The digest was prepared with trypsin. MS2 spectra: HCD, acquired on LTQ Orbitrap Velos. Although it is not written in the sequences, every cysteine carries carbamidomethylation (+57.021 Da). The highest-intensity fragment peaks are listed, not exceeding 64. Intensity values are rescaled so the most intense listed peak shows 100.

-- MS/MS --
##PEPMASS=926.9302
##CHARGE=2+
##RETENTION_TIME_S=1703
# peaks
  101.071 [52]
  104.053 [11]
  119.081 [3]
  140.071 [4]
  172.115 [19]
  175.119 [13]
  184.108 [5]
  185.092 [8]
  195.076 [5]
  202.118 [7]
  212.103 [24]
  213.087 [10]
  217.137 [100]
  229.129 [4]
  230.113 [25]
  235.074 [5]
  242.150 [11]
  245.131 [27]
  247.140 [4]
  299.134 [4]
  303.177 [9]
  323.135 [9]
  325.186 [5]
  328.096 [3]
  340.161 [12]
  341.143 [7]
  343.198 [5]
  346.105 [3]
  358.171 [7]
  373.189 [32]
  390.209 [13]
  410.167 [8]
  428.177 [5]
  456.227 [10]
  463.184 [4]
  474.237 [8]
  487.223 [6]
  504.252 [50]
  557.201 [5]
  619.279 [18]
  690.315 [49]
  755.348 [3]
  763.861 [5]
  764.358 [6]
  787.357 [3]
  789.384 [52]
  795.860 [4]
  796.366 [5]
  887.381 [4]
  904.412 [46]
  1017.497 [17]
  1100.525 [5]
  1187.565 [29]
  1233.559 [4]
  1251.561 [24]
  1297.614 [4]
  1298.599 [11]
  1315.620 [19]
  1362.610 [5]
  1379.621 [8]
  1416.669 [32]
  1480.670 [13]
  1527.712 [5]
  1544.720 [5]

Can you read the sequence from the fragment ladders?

The precursor, m/z 926.9302 with charge state 2+, has neutral mass 1851.846 Da.

The y series goes from the C-terminus, and its starting value is water plus a proton (19.018):
y1 175.119: +156.101 = R
y ion 303.177: +128.058 = tentatively Q, or A + G, order unknown
y ion 390.209: +87.032 = S
y ion 504.252: +114.043 = N
y ion 619.279: +115.027 = D
y ion 690.315: +71.036 = A
y ion 789.384: +99.069 = V
y ion 904.412: +115.028 = D
y ion 1017.497: +113.085 = L/I
y ion 1251.561: +234.064 = tentatively M(+15.99) + S, order unknown
y ion 1379.621: +128.060 = Q
y ion 1480.670: +101.049 = T
MH+ exceeds the last y ion by 372.18, corresponding to an open gap

Beginning at a proton (1.007), read the b ions from the N-terminus:
b2 245.131: +244.124 = tentatively F + P, or L/I + M, order unknown
b3 373.189: +128.058 = Q
b4 474.237: +101.048 = T

Putting the steps together: {244.124}QTQ{234.064}LDVADNS{128.058}R. This is not a full sequence. Leu and Ile weigh the same, so both are written L.

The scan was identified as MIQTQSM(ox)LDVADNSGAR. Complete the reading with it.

244.124: MI, 244.125 by calculation
234.064: SM(ox), 234.067 by calculation
128.058: GA, 128.059 by calculation
Peptide mass: 1851.845 Da (calculated).

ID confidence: high
Peak labels:
ion	m/z
Q immonium	101.07
M immonium	104.05
y1	175.12
internal QT-CO	202.12
internal QT-H2O	212.10
a2	217.14
y2-NH3	229.13
internal QT	230.11
internal SM(ox)	235.07
internal IQ	242.15
b2	245.13
y3	303.18
internal IQT-H2O	325.19
internal QTQ-H2O	340.16
internal IQT	343.20
internal QTQ	358.17
b3	373.19
y4	390.21
b4-H2O	456.23
internal SM(ox)LD	463.18
b4	474.24
y5-NH3	487.22
y5	504.25
y6	619.28
y7	690.32
y8	789.38
y15-H2O^2	795.86
y15-H2O^2 iso1	796.37
y9-NH3	887.38
y9	904.41
y10	1017.50
y11-CH4SO	1100.53
y12-CH4SO	1187.57
y12-H2O	1233.56
y12	1251.56
y13-CH4SO	1315.62
y13	1379.62
y14-CH4SO	1416.67
y14	1480.67
y15-CH4SO	1544.72